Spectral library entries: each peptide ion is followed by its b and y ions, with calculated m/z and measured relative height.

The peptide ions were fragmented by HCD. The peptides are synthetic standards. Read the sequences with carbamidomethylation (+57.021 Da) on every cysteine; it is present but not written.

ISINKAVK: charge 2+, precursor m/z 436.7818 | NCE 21
147.113,29 "y1"
201.123,54 "b2"
246.181,5 "y2"
317.218,5 "y3"
336.724,27 "y6 2+"
380.240,98 "y7 2+"
445.313,3 "y4"
556.345,3 "b5"
559.356,30 "y5"
627.382,5 "b6"
672.440,72 "y6"
726.451,28 "b7"
759.472,100 "y7"

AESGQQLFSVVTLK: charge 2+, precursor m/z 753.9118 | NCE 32
147.113,36 "y1"
201.087,54 "b2"
260.197,22 "y2"
288.119,12 "b3"
345.140,5 "b4"
361.245,51 "y3"
460.313,36 "y4"
473.199,12 "b5"
559.381,16 "y5"
601.258,9 "b6"
646.413,57 "y6"
714.342,6 "b7"
793.482,100 "y7"
906.566,68 "y8"
1034.625,44 "y9"
1047.510,4 "b10"
1162.683,9 "y10"
1219.704,19 "y11"
1306.737,22 "y12"

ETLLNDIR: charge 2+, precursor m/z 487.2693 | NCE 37
175.119,17 "y1"
231.098,5 "b2"
288.203,100 "y2"
403.230,7 "y3"
517.273,32 "y4"
630.357,37 "y5"
743.441,17 "y6"
844.489,2 "y7"

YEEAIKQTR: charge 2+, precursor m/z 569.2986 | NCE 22
175.119,5 "y1"
276.167,6 "y2"
293.113,37 "b2"
358.724,6 "y6 2+"
404.225,18 "y3"
422.156,20 "b3"
423.246,100 "y7 2+"
487.767,22 "y8 2+"
493.193,22 "b4"
532.320,44 "y4"
606.277,17 "b5"
645.404,21 "y5"
716.441,20 "y6"
845.484,29 "y7"
862.430,2 "b7"
974.527,2 "y8"

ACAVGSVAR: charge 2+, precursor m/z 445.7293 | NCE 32
175.119,45 "y1"
232.075,39 "b2"
246.156,5 "y2"
303.112,27 "b3"
345.224,2 "y3"
410.211,15 "y8 2+"
432.257,7 "y4"
489.278,70 "y5"
588.346,53 "y6"
659.383,100 "y7"
819.414,3 "y8"

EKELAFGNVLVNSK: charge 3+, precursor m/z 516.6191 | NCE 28
147.113,3 "y1"
234.145,9 "y2"
258.145,2 "b2"
280.674,6 "y5 2+"
330.208,3 "y6 2+"
348.188,22 "y3"
445.224,4 "b8 2+"
447.256,72 "y4"
489.274,3 "y9 2+"
494.759,3 "b9 2+"
500.271,4 "b4"
560.340,100 "y5"
571.309,9 "b5"
659.409,19 "y6"
701.372,4 "b13 2+"
718.377,4 "b6"
773.452,8 "y7"
775.398,5 "b7"
830.473,12 "y8"
889.441,22 "b8"
977.541,1 "y9"
988.510,6 "b9"

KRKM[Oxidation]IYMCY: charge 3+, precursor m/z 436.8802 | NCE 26
182.081,53 "y1"
285.203,1 "b2"
342.112,10 "y2"
418.744,6 "b6 2+"
484.264,86 "b7 2+"
564.280,100 "b8 2+"

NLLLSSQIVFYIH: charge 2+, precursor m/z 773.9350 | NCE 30
156.077,34 "y1"
228.134,74 "b2"
269.161,23 "y2"
341.218,100 "b3"
396.226,9 "y6 2+"
432.224,22 "y3"
454.302,6 "b4"
579.293,34 "y4"
678.361,22 "y5"
791.445,7 "y6"
1006.536,20 "y8"
1093.568,50 "y9"
1206.652,44 "y10"
1319.736,22 "y11"

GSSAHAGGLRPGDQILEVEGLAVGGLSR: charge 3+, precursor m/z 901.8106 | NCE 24
175.119,13 "y1"
262.151,8 "y2"
432.257,15 "y4"
440.189,42 "b5"
489.278,50 "y5"
511.226,41 "b6"
568.247,6 "b7"
582.281,48 "b13 2+"
588.346,40 "y6"
646.311,21 "b14 2+"
650.367,6 "y13 2+"
659.383,45 "y7"
702.853,46 "b15 2+"
738.353,7 "b9"
759.395,49 "b16 2+"
772.468,16 "y8"
823.916,100 "b17 2+"
829.489,72 "y9"
873.450,96 "b18 2+"
894.454,17 "b10"
905.489,18 "y18 2+"
937.971,65 "b19 2+"
958.532,51 "y10"
966.482,26 "b20 2+"
983.539,10 "y19 2+"
1023.024,34 "b21 2+"
1057.600,29 "y11"
1058.543,43 "b22 2+"
1068.592,14 "y21 2+"
1097.103,62 "y22 2+"
1108.077,23 "b23 2+"
1132.621,51 "y23 2+"
1136.588,16 "b24 2+"
1186.643,24 "y12"
1201.151,11 "y24 2+"
1299.727,16 "y13"
1540.869,10 "y15"